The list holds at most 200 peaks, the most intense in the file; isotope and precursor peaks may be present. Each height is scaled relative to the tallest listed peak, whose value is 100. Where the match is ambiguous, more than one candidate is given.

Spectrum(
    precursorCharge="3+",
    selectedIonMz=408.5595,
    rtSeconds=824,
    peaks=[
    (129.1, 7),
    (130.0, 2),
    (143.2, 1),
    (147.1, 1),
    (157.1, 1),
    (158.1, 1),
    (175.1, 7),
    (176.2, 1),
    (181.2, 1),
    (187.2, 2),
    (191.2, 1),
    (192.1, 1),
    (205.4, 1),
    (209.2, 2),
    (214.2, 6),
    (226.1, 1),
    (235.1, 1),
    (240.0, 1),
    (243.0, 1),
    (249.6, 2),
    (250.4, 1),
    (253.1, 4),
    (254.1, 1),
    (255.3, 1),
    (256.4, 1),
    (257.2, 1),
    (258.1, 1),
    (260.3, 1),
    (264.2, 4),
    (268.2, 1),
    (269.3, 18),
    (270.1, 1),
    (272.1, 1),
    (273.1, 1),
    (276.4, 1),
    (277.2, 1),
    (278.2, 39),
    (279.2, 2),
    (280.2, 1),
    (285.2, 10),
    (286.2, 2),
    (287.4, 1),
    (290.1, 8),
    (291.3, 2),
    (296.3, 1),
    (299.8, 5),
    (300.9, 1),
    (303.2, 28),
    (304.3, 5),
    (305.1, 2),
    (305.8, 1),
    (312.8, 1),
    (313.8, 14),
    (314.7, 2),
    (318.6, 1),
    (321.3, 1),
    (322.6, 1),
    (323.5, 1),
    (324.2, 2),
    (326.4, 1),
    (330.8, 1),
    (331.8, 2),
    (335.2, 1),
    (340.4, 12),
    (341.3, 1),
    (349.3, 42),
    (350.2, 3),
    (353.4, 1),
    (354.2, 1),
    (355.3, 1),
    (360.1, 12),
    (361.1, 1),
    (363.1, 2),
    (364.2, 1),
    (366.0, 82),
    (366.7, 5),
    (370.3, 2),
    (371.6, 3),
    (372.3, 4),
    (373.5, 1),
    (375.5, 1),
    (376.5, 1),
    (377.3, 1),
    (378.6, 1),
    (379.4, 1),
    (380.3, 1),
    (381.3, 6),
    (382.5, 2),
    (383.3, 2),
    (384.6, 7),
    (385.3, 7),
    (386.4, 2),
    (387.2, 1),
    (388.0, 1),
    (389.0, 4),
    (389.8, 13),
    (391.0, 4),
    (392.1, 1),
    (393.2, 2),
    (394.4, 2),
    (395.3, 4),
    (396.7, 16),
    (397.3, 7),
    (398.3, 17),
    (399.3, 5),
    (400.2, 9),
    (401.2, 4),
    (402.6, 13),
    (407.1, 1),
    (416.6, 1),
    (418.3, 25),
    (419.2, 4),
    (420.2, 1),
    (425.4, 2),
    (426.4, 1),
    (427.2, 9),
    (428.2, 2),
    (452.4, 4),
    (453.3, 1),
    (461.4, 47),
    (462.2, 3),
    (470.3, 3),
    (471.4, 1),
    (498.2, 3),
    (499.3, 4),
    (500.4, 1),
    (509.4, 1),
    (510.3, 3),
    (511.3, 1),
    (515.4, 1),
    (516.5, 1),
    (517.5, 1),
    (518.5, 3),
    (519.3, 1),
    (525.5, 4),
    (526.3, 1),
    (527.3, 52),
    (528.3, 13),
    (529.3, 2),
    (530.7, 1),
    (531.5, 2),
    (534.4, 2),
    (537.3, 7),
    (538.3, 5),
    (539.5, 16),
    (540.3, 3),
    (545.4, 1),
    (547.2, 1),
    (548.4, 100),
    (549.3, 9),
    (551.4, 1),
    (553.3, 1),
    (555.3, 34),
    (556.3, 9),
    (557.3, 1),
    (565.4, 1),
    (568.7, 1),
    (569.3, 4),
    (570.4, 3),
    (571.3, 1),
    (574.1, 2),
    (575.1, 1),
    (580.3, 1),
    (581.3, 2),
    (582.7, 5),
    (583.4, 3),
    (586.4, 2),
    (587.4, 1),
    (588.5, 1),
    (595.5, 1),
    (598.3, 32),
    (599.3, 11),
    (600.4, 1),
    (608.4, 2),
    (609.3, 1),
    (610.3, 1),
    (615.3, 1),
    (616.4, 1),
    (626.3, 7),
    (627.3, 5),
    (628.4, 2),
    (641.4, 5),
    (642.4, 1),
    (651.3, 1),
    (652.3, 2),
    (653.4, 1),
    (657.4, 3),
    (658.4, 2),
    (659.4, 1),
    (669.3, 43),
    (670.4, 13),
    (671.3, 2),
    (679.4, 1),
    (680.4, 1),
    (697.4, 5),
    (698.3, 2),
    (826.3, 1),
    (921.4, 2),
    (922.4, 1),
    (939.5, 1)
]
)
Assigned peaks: 527.3 b4; 461.4 b8++; 669.3 b6; 349.3 y6++; 278.2 y4++; 555.3 y4; 598.3 b5; 303.2 y2; 418.3 y3; 398.3 b3; 539.5 b9++; 313.8 y5++; 528.3 b4 M+1; 670.4 b6 M+1; 402.6 p-H2O+++; 340.4 y6-H2O++; 360.1 b9+++; 599.3 b5 M+1; 285.2 b2; 556.3 y4 M+1; 400.2 y3-H2O; 626.3 y5; 537.3 y4-H2O; 697.4 y6; 399.3 b3 M+1; 419.2 y3 M+1; 510.3 b4-NH3; 470.3 y8++; 921.4 b8; 698.3 y6 M+1; 370.3 a3; 922.4 b8 M+1; 511.3 b4-NH3 M+1
Top candidate: RQLEAAHDRK [almost certain]
Mods: none
Monoisotopic mass: 1222.6531 Da
Share of listed intensity explained: 49%
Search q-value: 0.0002
Measured neutral mass: 1222.657 Da
Order taken from the database: R1-Q2

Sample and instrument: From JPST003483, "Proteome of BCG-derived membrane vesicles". The biological material was derived from Mycobacterium tuberculosis variant bovis BCG. Conditions of this sample: strain: BCG; material: membrane vesicles; extract: SDS-PAGE in-gel tryptic digest. Digestion enzyme: trypsin. Mass spectrometer used: LTQ Orbitrap Velos Pro. The fragment scans are low resolution (about ±0.5 m/z).